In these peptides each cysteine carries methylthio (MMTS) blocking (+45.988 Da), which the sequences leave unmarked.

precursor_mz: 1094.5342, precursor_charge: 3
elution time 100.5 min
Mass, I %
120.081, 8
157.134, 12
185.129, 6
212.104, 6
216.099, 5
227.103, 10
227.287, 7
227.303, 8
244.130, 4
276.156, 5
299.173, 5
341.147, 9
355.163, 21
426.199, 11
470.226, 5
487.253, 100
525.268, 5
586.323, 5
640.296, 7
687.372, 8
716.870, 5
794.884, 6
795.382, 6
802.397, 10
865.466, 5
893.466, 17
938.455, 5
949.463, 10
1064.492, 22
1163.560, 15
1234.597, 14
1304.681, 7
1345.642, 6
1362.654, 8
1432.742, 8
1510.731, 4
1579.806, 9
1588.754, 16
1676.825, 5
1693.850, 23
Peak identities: immonium F at 120.081; a2 at 157.134; b2 at 185.129; internal-NP at 212.104; internal-NT at 216.099; internal-PE at 227.103; y4(2+) at 244.130; y2 at 276.156; b3 at 299.173; internal-NPE at 341.147; internal-PEQ at 355.163; internal-PEQA at 426.199; y4-NH3 at 470.226; y4 at 487.253; internal-PEQAV at 525.268; y5 at 586.323; internal-PEQAVD at 640.296; y6 at 687.372; b13(2+) at 716.870; y14(2+) at 794.884; y14(2+) iso1 at 795.382; y7 at 802.397; a8 at 865.466; b8 at 893.466; y8 at 949.463; y9 at 1064.492; y10 at 1163.560; y11 at 1234.597; b12 at 1304.681; y12-NH3 at 1345.642; y12 at 1362.654; b13 at 1432.742; b14 at 1579.806; y14 at 1588.754; b15-NH3 at 1676.825; b15 at 1693.850
Peptide call: AINTGWLHPSINQFNPEQAVDFDTVPNEK [confident]
Elemental formula: C147H217N39O47; Monoisotopic mass: 3280.5789 Da; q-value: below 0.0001; From protein: 3-oxoacyl-[acyl-carrier-protein] synthase I, chloroplastic (KAS1, P52410); Residues: 416-444; Species: Arabidopsis thaliana; Residues whose order the peaks leave open: A1-I2, T4-H8, P9-N12, P16-E17, P26-N27, E28-K29

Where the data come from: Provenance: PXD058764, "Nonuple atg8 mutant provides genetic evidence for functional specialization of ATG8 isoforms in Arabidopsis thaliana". Sample origin: Arabidopsis thaliana. Experimental condition: strain: Col-0; material: seedlings, 7-day-old; extract: streptavidin pull-down of biotinylated proteins, on-bead trypsin digest. Digestion was done with trypsin. Acquired on Orbitrap Exploris 480 with HCD.